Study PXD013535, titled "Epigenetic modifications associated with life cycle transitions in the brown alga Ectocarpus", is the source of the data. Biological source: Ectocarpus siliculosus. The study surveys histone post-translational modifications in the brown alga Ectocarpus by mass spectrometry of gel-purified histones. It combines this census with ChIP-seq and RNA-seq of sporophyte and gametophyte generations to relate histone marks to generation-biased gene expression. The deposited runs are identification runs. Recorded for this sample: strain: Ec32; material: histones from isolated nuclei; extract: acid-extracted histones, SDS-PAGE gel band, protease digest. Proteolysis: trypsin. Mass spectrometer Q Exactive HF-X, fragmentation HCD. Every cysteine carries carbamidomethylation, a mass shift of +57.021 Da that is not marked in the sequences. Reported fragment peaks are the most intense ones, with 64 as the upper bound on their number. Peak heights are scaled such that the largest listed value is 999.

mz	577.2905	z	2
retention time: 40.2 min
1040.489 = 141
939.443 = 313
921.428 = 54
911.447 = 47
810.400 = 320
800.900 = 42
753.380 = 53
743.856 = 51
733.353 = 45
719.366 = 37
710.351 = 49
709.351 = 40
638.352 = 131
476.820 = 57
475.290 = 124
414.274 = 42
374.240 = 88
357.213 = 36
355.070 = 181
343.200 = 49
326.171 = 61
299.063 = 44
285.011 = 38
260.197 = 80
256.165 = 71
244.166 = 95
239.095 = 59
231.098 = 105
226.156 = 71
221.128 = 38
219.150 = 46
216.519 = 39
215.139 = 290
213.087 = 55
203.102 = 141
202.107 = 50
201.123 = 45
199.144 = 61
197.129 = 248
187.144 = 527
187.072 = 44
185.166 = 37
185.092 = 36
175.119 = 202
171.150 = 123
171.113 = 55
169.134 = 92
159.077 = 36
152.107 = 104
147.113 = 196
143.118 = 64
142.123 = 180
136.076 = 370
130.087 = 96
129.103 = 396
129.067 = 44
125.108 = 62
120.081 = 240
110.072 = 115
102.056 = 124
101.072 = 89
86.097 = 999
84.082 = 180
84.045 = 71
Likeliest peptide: LTEGDYTNLK
Probability: 99%
PTMs: none | Mass error: +0.2 ppm | Intensity explained: 66% | Bonds covered: 9 of 9 | Neutral mass: 1152.566 Da
Marked peaks: 86.097 Imm-L/I, 187.144 a2, 129.103 y1-H2O, 136.076 Imm-Y, 810.400 y7, 939.443 y8, 215.139 b2, 197.129 b2-H2O, 147.113 y1, 84.082 Imm-K-NH3, 1040.489 y9, 203.102 internal TE-CO, 638.352 y5, 102.056 Imm-E, 475.290 y4, 231.098 internal TE, 130.087 y1-NH3, 374.240 y3, 260.197 y2, 84.045 Imm-E-H2O, 326.171 b3-H2O, 213.087 internal TE-H2O, 921.428 y8-H2O, 753.380 y6, 187.072 internal EG, 357.213 y3-NH3, 159.077 internal EG-CO